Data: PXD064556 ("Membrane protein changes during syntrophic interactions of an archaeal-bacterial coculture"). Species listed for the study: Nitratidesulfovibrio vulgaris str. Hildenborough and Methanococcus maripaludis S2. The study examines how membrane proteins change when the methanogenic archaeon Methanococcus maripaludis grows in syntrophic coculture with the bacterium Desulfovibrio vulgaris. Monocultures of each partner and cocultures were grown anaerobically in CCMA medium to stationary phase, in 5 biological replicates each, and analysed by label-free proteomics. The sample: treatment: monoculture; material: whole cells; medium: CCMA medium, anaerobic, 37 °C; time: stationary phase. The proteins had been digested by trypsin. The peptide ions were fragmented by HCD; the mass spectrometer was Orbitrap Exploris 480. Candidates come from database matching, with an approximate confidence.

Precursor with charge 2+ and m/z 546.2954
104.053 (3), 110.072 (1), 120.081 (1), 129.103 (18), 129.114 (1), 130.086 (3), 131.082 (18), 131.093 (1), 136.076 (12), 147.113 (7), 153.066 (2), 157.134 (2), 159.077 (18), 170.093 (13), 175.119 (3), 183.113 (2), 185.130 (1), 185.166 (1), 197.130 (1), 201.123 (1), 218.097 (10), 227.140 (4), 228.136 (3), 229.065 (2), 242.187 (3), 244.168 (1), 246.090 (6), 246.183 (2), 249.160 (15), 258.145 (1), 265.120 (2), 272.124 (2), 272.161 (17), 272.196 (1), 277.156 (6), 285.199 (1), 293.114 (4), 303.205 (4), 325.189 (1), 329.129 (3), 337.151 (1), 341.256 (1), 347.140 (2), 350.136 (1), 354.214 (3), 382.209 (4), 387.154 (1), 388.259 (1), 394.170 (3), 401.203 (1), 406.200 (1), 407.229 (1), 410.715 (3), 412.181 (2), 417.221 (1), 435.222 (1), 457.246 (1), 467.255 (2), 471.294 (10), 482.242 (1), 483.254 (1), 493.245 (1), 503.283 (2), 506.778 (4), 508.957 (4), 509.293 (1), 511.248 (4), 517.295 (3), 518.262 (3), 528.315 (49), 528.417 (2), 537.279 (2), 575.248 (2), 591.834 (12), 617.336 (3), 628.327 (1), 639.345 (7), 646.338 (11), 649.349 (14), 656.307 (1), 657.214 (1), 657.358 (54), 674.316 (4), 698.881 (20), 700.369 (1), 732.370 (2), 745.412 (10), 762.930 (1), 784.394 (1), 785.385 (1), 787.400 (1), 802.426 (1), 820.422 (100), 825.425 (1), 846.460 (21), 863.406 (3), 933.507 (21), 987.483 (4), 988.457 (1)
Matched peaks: 129.103 -> y1-H2O, 130.086 -> y1-NH3, 131.082 -> a2, 136.076 -> immonium Y, 147.113 -> y1, 157.134 -> AI-CO internal, 159.077 -> b2, 185.130 -> AI internal, 244.168 -> a3, 246.183 -> y2, 249.160 -> IY-CO internal, 265.120 -> YE-CO internal, 272.161 -> b3, 277.156 -> IY internal, 293.114 -> YE internal, 303.205 -> y3, 325.189 -> PAGV internal, 350.136 -> YEG internal, 406.200 -> IYE internal, 407.229 -> a4, 410.715 -> y8^2, 435.222 -> b4, 467.255 -> y9^2, 471.294 -> y5, 528.315 -> y6, 639.345 -> y7-H2O, 657.358 -> y7, 820.422 -> y8, 933.507 -> y9
Potential peptides:
1. SAIYEGPAGVK [confident]
Mods: none | Formula: C49H78N12O16 | Precursor mass error: +9.5 ppm | Intensity explained: 62% | Bonds covered: 8 of 10 | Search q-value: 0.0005 | Protein's organism: Methanococcus maripaludis | Measured neutral mass: 1090.576 Da
Apparently also in the isolation window: LNMDVTGNAR [z=2] - 175.119 -> y1, 228.136 -> b2, 417.221 -> y4, 617.336 -> y6, 674.316 -> b6, 732.370 -> y7, 863.406 -> y8